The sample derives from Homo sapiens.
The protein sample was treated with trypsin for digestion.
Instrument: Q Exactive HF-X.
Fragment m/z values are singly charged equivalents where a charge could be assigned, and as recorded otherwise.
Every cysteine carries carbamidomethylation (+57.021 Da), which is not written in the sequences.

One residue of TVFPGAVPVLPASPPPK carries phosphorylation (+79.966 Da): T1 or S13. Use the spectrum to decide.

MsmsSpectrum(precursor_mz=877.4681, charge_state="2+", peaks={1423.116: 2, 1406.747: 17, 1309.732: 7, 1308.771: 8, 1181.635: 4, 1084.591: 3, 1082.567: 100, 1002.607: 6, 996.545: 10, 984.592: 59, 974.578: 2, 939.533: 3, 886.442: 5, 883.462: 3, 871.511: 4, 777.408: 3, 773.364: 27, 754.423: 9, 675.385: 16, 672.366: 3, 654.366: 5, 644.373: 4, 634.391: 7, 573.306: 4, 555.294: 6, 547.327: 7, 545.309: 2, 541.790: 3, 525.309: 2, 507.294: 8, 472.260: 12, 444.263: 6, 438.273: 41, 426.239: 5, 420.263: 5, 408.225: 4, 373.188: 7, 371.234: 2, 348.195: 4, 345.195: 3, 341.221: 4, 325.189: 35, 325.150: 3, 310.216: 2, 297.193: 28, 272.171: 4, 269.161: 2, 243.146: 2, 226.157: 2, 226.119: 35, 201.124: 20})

TVFPGAVPVLPAS(ph)PPPK, modified at S13. Take b2 at 201.124, y7 at 773.364 and y10 at 1082.567: this evidence fits S13 and not T1.

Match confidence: 0.99
Marked peaks:
ion	m/z
b2	201.124
int. PGA	226.119
y2-H2O	226.157
int. PVL	310.216
int. PGAV	325.189
y3	341.221
b3	348.195
int. FPGA	373.188
y4-H2O	420.263
y4	438.273
y5-H3PO4	507.294
y10²⁺	541.790
a6	545.309
b6-H2O	555.294
b6	573.306
b7-H2O	654.366
b7	672.366
y7-H3PO4	675.385
y7	773.364
y15²⁺	777.408
y8	886.442
y10-H3PO4	984.592
y10	1082.567
y11	1181.635
y14-H3PO4	1308.771
y14	1406.747